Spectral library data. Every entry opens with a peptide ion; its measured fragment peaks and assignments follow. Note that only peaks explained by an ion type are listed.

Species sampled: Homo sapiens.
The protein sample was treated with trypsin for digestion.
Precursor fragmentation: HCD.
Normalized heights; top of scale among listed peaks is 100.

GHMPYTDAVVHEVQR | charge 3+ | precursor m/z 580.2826
195.088 100 = b2
668.347 35 = y5
326.128 33 = b3
767.414 30 = y6
707.359 30 = y12^2
167.093 20 = a2
233.128 18 = internal PY-28
1153.595 16 = y10
110.071 16 = imm(H)
531.288 16 = y4
334.677 12 = y5^2
308.117 12 = b3-18
866.483 11 = y7
175.119 11 = y1
1052.548 11 = y9
261.123 10 = internal PY
772.879 10 = y13^2
937.524 10 = y8
136.076 10 = imm(Y)
402.246 9 = y3
577.301 8 = y10^2
477.198 8 = internal PYTD
548.234 7 = internal PYTDA
658.836 6 = y11^2
873.355 6 = b8
1316.655 6 = y11
698.353 6 = y12-18^2
384.212 6 = y6^2
647.303 5 = internal PYTDAV
Certainty: 0.99